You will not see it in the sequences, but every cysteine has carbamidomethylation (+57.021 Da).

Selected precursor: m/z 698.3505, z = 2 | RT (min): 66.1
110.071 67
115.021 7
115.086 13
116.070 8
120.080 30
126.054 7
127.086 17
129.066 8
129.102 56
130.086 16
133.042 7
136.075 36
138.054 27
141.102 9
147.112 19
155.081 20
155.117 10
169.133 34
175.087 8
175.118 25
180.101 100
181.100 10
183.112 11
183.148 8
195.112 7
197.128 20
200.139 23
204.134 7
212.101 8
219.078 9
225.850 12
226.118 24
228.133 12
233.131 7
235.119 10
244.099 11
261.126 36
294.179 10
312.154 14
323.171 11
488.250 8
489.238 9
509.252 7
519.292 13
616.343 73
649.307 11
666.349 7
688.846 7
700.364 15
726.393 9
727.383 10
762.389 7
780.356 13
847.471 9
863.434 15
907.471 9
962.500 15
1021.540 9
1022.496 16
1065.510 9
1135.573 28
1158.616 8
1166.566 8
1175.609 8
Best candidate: LM[Oxidation]LDYQPPQFK (confident, 99%)
Mods: oxidation on M2; Elemental formula: C65H98N14O18S; Calculated monoisotopic mass: 1394.6904 Da; Precursor error: -2.8 ppm; Matched intensity: 38%; Backbone bonds with an ion: 7 of 10; Observed mass: 1394.686 Da
Fragment ions:
147.112 → y1 +K
294.179 → y2 +F
519.292 → y4 +PQ
616.343 → y5 +P
907.471 → y7 +YQ
1022.496 → y8 +D
1135.573 → y9 +L
261.126 → b2 +LM[Oxidation]
489.238 → b4 +LD
780.356 → b6 +YQ
129.102 → y1-18
130.086 → y1-17
727.383 → y6-17
197.128 → b2-64
233.131 → a2
666.349 → p-64^2
323.171 → internal-QPP
120.080 → imm. F
136.075 → imm. Y

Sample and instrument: Source organism: Homo sapiens. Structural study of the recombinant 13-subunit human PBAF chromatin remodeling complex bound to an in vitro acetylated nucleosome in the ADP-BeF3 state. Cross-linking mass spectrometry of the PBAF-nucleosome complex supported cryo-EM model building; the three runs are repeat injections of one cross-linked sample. Experimental condition: strain: Expi293F; material: purified recombinant PBAF complex bound to acetylated nucleosome; treatment: DSS cross-linking with ADP-BeF3. The protein sample was treated with trypsin for digestion. Precursors were fragmented using HCD; instrument: Q Exactive.